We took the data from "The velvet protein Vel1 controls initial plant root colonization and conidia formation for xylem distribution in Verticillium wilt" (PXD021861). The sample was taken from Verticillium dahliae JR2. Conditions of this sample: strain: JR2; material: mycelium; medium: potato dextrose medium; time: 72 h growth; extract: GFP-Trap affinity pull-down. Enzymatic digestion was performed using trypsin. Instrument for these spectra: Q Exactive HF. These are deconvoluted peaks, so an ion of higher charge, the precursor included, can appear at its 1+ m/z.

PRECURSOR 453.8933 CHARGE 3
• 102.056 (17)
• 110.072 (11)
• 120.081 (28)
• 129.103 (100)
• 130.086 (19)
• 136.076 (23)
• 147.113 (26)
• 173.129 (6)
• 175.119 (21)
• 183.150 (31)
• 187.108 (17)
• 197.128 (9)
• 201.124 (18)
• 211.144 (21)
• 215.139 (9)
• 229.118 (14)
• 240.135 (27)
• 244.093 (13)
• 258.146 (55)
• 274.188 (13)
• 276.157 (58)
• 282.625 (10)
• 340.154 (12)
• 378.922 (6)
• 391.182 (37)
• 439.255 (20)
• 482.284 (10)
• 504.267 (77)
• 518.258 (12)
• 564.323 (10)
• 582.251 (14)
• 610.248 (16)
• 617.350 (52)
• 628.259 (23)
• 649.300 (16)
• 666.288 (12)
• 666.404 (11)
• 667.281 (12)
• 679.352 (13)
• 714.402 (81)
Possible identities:
1. EKEDGSPLLDEK (very strong)
Modifications: none; Precursor mass error: +1.1 ppm; Share of listed intensity explained: 69%; Backbone bonds with an ion: 7 of 11; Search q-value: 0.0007; Protein match: HPt domain-containing protein (BJF96_g307, A0A2J8F8H0); Location: 114-125; Order not fixed by the main ion series: E1-K2, E3-S6
Ion assignments:
• 102.056 (17) (a1)
• 110.072 (11) (none)
• 120.081 (28) (none)
• 129.103 (100) (y1-18)
• 130.086 (19) (y1-17)
• 136.076 (23) (none)
• 147.113 (26) (y1)
• 173.129 (6) (none)
• 175.119 (21) (none)
• 183.150 (31) (internal-PL-28)
• 187.108 (17) (none)
• 197.128 (9) (none)
• 201.124 (18) (internal-LD-28)
• 211.144 (21) (internal-PL)
• 215.139 (9) (none)
• 229.118 (14) (internal-LD)
• 240.135 (27) (b2-18)
• 244.093 (13) (none)
• 258.146 (55) (b2)
• 274.188 (13) (none)
• 276.157 (58) (y2)
• 282.625 (10) (none)
• 340.154 (12) (none)
• 378.922 (6) (none)
• 391.182 (37) (y3)
• 439.255 (20) (internal-PLLD)
• 482.284 (10) (none)
• 504.267 (77) (y4)
• 518.258 (12) (none)
• 564.323 (10) (none)
• 582.251 (14) (none)
• 610.248 (16) (none)
• 617.350 (52) (y5)
• 628.259 (23) (b6-18)
• 649.300 (16) (none)
• 666.288 (12) (none)
• 666.404 (11) (none)
• 667.281 (12) (none)
• 679.352 (13) (none)
• 714.402 (81) (y6)